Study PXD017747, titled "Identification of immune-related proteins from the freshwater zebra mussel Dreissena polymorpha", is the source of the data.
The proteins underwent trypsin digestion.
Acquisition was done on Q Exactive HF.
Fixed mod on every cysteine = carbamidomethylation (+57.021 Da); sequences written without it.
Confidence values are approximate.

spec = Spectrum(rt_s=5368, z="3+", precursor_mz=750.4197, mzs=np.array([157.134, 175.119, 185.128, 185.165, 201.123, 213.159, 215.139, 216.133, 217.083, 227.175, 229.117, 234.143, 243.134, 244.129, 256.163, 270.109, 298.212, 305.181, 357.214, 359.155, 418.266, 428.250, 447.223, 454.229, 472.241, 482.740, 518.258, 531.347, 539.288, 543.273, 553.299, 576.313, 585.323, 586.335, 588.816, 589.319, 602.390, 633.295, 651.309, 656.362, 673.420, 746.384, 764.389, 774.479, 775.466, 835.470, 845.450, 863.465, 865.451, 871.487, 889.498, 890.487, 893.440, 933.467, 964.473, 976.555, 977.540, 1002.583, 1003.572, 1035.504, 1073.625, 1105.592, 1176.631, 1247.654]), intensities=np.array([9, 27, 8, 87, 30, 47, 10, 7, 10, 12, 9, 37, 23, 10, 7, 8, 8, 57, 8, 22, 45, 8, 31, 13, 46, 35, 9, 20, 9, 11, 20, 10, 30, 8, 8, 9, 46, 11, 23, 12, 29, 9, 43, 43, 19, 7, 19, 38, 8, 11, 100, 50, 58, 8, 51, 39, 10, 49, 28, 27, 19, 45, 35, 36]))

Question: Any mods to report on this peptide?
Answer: Negative.

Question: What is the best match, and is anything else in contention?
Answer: VLPDHTSLLEAALDTAALIASK (confidence 0.99)

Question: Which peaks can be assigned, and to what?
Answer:
y9: 889.50
a2: 185.17
y3: 305.18
y10: 1002.58
b2: 213.16
y6: 602.39
y4: 418.27
b10: 1105.59
y8: 774.48
b9: 976.56
b8: 863.47
y2: 234.14
b12: 1247.65
b11: 1176.63
y4-NH3 2+: 201.12
y7: 673.42
int. PDHTSL: 651.31
int. LE: 243.13
int. DTAA: 359.16
y5: 531.35
b10 2+: 553.30
b8-H2O: 845.45
y11: 1073.63
int. LL: 227.18
y9-H2O: 871.49
int. DT: 217.08
int. LE-CO: 215.14
int. TAA: 244.13
b11 2+ M+1: 589.32
int. LD: 229.12
int. AL-CO: 157.13
b11 2+: 588.82
int. TAAL: 357.21
int. ALI: 298.21
int. AL: 185.13
y2-H2O: 216.13
int. AAL: 256.16
y17-H2O 2+: 835.47

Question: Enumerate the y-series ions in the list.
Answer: y2, y3, y4, y5, y6, y7, y8, y9, y10 and y11.

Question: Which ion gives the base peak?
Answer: mz=889.498; ion=y9; description=the last 9 residues (DTAALIASK), charge 1+

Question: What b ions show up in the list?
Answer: b2, b8, b9, b10, b11 and b12.